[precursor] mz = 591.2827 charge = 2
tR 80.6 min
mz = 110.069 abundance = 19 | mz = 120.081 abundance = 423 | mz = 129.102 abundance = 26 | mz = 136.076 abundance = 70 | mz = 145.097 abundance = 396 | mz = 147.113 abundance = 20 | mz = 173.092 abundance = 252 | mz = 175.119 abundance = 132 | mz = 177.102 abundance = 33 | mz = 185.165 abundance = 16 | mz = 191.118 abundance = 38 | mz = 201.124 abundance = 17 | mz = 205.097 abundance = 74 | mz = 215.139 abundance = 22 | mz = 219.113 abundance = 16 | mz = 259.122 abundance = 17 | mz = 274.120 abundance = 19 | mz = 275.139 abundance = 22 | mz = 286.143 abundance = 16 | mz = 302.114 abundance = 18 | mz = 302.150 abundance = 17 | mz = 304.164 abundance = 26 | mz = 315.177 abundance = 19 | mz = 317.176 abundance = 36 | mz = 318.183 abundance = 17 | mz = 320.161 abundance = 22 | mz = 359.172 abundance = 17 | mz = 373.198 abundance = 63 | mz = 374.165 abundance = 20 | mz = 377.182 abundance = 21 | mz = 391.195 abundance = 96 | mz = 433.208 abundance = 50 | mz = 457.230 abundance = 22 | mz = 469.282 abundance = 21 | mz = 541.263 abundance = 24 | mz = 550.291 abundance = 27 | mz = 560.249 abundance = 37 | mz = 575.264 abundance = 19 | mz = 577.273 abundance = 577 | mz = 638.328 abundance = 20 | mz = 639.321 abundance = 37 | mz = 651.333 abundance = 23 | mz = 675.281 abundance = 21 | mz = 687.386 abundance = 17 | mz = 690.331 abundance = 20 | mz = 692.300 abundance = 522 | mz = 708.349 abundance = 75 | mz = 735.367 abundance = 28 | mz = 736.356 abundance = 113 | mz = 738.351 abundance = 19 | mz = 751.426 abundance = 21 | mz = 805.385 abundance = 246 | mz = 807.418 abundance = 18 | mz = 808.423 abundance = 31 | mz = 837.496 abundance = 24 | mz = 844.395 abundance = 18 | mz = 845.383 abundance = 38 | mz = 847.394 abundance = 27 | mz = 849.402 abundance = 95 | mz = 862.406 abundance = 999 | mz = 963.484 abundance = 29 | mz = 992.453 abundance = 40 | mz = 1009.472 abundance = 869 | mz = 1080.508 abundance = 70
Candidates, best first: {"TAFGLDWSER": "high, 99%"}
Modifications: none | Elemental formula: C53H76N14O17 | Share of listed intensity explained: 82% | Residues whose order the peaks leave open: none
Peak annotations: Imm-F at 120.081; a2 at 145.097; b2 at 173.092; y1 at 175.119; FG-CO internal at 177.102; AF-CO internal at 191.118; FG internal at 205.097; AF internal at 219.113; WS internal at 274.120; DW internal at 302.114; b3-H2O at 302.150; y2 at 304.164; FGL internal at 318.183; b3 at 320.161; b4-H2O at 359.172; y3-NH3 at 374.165; b4 at 377.182; y3 at 391.195; FGLD internal at 433.208; y4-NH3 at 560.249; y4 at 577.273; y5 at 692.300; y6 at 805.385; y7-H2O at 844.395; y7-NH3 at 845.383; y7 at 862.406; y8-NH3 at 992.453; y8 at 1009.472; y9 at 1080.508

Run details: Conditions of this sample: organism: Cuerna striata; material: spermatostyles (pooled from several males); extract: SDS-PAGE gel slice, in-gel tryptic digest; fraction: gel slice 2. Proteolytic enzyme: trypsin. Spectra from Orbitrap Fusion Lumos.